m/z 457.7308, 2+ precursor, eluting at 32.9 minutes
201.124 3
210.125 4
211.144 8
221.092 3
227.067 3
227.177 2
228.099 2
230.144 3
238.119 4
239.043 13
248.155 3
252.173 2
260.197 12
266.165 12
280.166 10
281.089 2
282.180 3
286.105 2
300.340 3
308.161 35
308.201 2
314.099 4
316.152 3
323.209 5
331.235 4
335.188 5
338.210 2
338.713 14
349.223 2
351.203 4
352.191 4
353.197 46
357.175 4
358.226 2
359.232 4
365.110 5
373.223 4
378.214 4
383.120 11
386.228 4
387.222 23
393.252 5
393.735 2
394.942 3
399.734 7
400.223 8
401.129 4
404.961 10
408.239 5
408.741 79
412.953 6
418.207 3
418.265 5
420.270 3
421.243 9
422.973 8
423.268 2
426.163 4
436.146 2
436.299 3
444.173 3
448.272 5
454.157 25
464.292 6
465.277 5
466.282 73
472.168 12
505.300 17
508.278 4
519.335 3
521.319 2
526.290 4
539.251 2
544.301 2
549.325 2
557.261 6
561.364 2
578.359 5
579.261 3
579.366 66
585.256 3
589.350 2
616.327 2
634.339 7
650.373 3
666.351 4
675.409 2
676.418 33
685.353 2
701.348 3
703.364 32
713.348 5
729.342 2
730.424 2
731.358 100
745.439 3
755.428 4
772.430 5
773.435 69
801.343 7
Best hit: AS[+79.9663]PLLSDK[+4.0251]
Estimated confidence: confident
Competing matches: none close
Mods: phosphorylation on S2 and a SILAC label on K8 | Elemental formula: C36H60[2H]4N9O16P | Mass error: +1.2 ppm | Explained intensity: 39% | Source protein: Dedicator of cytokinesis protein 4 (DOCK4, Q8N1I0) | Taxon: Homo sapiens | Measured neutral mass: 913.447 Da | Order not fixed by the main ion series: A1-S2, D7-K8
Identified fragments: 266.165 (y2); 353.197 (y3); 466.282 (y4); 579.366 (y5); 676.418 (y6); 338.713 (y6(2+)); 239.043 (b2); 248.155 (y2-H2O); 335.188 (y3-H2O); 448.272 (y4-H2O); 745.439 (y7-H3PO4); 373.223 (y7-H3PO4(2+)); 238.119 (b3-H3PO4); 351.203 (b4-H3PO4); 464.292 (b5-H3PO4); 666.351 (b7-H3PO4); 408.741 (p-H3PO4(2+)); 316.152 (int. LSD); 526.290 (int. PLLSD)

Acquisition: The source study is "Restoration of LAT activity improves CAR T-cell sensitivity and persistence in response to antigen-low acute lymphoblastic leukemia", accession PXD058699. Species sampled: Homo sapiens. The study asks why CD22BBz CAR T-cells respond poorly to antigen-low leukemia, using SILAC phosphoproteomics. CD22BBz CAR Jurkat cells were co-incubated for 15 minutes with NALM6 cells expressing wild-type or low CD22. Heavy and light CAR-Jurkat cells were mixed per replicate, with label-flip in two of four replicates. The sample: strain: Jurkat (CD22BBz CAR clone) co-incubated with NALM6; material: cells; time: 15 min co-incubation; extract: phosphopeptides (TiO2 and Fe-NTA enrichment); fraction: high pH fraction 6. Digested with trypsin. Instrument: Q Exactive HF-X, HCD.